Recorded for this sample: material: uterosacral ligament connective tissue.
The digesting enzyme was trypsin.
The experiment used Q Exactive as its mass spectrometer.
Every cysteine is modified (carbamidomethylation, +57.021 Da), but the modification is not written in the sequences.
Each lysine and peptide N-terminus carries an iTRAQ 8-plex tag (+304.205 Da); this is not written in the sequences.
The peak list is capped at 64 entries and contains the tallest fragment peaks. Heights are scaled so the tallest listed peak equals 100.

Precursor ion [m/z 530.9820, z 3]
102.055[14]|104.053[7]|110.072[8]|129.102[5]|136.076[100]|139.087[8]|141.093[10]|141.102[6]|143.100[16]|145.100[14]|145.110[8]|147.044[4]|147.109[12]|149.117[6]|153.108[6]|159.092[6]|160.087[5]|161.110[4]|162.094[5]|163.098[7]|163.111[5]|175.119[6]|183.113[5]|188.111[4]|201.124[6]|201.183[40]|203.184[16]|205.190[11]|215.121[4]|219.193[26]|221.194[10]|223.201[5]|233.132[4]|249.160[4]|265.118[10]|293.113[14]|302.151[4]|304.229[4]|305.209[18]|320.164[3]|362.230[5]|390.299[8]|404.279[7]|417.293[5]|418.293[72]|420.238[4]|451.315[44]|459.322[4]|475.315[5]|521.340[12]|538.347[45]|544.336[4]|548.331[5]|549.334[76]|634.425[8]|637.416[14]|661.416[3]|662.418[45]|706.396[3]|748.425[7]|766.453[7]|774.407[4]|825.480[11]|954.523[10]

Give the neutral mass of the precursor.
It is 1589.924 Da, since (m/z − 1.00728) × 3 gives that value.

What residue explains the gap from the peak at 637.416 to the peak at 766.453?
They sit 129.037 apart, and that matches glutamate (E) (residue mass 129.043).

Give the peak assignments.
m/z 451.315: y1 +K
m/z 538.347: y2 +S
m/z 637.416: y3 +V
m/z 766.453: y4 +E
m/z 418.293: b1 +L
m/z 549.334: b2 +M
m/z 662.418: b3 +I
m/z 825.480: b4 +Y
m/z 954.523: b5 +E
m/z 390.299: a1
m/z 521.340: a2
m/z 634.425: a3
m/z 265.118: YE-CO internal
m/z 293.113: YE internal
m/z 102.055: immonium E
m/z 104.053: immonium M
m/z 136.076: immonium Y
m/z 305.209: whole tag

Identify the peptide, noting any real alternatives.
LMIYEVSK
Estimated probability: 99%

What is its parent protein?
Immunoglobulin lambda variable 2-8 (IGLV2-8, P01709), residues 67 to 74.

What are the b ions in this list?
b1, b2, b3, b4 and b5.

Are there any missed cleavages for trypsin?
Zero.